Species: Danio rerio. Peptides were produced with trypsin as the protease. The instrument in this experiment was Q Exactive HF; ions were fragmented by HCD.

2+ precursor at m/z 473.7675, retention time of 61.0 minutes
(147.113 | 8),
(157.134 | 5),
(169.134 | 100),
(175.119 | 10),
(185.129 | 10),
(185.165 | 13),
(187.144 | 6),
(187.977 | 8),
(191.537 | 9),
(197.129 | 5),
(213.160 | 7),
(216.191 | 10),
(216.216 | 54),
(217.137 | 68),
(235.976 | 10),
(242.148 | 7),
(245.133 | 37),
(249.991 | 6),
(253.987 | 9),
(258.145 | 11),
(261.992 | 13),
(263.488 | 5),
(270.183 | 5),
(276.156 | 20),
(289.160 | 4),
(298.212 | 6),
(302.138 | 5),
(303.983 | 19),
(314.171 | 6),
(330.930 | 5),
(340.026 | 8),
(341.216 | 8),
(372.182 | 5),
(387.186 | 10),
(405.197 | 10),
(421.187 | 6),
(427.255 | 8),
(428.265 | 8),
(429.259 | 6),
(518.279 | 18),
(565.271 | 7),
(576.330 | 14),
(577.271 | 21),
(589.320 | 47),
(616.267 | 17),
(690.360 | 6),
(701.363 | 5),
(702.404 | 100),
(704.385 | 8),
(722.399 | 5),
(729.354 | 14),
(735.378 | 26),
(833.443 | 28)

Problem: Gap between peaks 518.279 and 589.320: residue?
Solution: The interval measures 71.041 and matches alanine (A), residue mass 71.037.

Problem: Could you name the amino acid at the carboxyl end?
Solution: Lysine, i.e. K.

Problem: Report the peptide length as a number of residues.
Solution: The peptide is 8 residues long.

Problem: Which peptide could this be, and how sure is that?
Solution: {"LMIALEEK": "confident"}

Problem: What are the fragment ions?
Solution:
ion	m/z
y1+	147.113
int(IA-CO)	157.134
int(IA)	185.129
a2+	217.137
b2+	245.133
y2-H2O+	258.145
y2+	276.156
int(IAL)	298.212
int(ALE)	314.171
y3-H2O+	387.186
y3+	405.197
int(IALE)	427.255
b4+	429.259
y4+	518.279
y5+	589.320
y6+	702.404
y7+	833.443